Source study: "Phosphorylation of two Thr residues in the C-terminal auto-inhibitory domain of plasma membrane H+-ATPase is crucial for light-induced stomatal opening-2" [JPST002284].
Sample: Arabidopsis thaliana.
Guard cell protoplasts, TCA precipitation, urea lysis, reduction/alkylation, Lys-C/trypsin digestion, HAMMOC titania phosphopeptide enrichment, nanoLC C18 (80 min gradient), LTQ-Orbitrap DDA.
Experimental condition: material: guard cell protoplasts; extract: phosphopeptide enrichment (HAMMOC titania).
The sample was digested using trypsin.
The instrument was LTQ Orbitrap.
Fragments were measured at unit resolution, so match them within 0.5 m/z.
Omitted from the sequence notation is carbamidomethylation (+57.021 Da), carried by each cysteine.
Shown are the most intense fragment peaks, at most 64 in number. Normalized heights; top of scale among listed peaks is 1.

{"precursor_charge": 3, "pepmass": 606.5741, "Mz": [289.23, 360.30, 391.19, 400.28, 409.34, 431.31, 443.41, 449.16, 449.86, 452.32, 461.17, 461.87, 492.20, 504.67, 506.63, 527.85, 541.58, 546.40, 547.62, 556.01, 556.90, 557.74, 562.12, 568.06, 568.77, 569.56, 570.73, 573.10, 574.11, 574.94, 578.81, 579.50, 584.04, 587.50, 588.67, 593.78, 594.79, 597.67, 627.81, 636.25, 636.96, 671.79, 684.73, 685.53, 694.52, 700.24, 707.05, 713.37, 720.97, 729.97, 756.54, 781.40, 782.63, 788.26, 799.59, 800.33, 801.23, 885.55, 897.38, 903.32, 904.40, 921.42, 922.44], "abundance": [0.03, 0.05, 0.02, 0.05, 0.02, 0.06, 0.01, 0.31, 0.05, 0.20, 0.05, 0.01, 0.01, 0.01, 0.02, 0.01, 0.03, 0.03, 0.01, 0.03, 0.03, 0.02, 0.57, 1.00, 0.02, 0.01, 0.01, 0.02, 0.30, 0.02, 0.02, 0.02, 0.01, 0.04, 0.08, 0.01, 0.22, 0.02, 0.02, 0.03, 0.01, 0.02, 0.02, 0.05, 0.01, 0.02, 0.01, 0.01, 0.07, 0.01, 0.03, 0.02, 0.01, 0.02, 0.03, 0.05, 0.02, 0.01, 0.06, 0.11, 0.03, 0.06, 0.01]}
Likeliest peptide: ESSDHHLDPSS(ph)DAAGGR (70%); or ESSDHHLDPS(ph)SDAAGGR (30%)
Neutral mass: 1816.700 Da
Ions assigned for the first candidate: 449.16 (y9^2), 574.11 (prec-H3PO4^3), 452.32 (b8-H2O^2), 903.32 (b8-H2O), 897.38 (y9), 431.31 (y5), 921.42 (b8), 360.30 (y4), 800.33 (y8), 400.28 (y9-H3PO4^2), 546.40 (y6), 904.40 (b8-H2O M+1), 289.23 (y3), 506.63 (y10^2), 801.23 (y8 M+1), 922.44 (b8 M+1)